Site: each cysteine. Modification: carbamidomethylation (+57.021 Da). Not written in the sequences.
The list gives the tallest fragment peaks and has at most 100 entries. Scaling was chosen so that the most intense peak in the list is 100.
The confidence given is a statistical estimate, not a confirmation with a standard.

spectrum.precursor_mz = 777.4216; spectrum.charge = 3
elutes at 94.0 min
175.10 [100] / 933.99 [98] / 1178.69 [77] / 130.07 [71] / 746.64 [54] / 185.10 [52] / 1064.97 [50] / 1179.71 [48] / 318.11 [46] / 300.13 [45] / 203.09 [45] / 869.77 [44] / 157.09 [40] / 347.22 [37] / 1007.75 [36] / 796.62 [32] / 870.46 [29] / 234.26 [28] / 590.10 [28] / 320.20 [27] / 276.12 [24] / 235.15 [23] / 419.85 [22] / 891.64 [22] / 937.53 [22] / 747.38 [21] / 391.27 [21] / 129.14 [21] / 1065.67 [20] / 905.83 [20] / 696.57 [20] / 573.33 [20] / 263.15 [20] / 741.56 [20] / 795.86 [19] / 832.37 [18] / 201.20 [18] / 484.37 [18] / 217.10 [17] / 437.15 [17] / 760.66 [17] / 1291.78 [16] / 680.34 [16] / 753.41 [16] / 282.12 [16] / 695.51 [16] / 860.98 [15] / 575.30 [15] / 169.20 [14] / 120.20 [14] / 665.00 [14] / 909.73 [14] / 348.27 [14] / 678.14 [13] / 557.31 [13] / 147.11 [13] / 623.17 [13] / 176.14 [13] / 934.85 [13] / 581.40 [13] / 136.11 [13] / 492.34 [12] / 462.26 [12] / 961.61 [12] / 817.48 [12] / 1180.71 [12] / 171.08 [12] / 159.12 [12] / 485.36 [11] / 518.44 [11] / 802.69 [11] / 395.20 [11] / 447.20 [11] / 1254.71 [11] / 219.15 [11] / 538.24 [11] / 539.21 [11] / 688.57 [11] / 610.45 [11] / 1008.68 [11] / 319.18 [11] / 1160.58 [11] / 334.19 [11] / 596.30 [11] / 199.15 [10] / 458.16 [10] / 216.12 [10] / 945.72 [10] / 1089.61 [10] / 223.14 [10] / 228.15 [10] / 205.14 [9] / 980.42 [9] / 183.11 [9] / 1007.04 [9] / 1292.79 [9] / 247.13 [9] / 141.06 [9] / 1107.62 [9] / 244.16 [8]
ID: TTDFGAFVSLLPGRDGLVHISK (firm)
Chemical formula: C106H168N28O31 | Theoretical neutral mass: 2329.2430 Da | Precursor error: -0.0 ppm | Taxon: Mycolicibacterium smegmatis | Order not fixed by the main ion series: G5-A6, S9-L10, P12-D15, L17-V18
Marked peaks: a2 at 175.10; y18^2 at 933.99; y11 at 1178.69; y1-17 at 130.07; y14^2 at 746.64; b2-18 at 185.10; y20^2 at 1064.97; y11+i at 1179.71; b3 at 318.11; b3-18 at 300.13; b2 at 203.09; y16^2 at 869.77; y3 at 347.22; y2 at 234.26; y11^2 at 590.10; y1-18 at 129.14; y6 at 696.57; y15^2 at 795.86; y4 at 484.37; y2-17 at 217.10; a4 at 437.15; y12 at 1291.78; y7 at 753.41; Imm-F at 120.20; y1 at 147.11; b4-18 at 447.20; y2-18 at 216.12; y19^2 at 1007.04; y12+i at 1292.79

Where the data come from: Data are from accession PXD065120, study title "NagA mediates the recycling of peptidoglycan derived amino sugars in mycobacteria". Material from Mycolicibacterium smegmatis was analysed. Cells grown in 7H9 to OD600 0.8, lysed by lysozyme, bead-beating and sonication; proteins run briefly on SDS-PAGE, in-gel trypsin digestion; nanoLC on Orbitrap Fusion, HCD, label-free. Sample details: material: whole cells; medium: Middlebrook 7H9; time: mid-exponential phase (OD600 0.8); genotype: wild type. Digestion protease: trypsin. Measured on Orbitrap Fusion. Expect fragment mass errors of up to 0.5 m/z.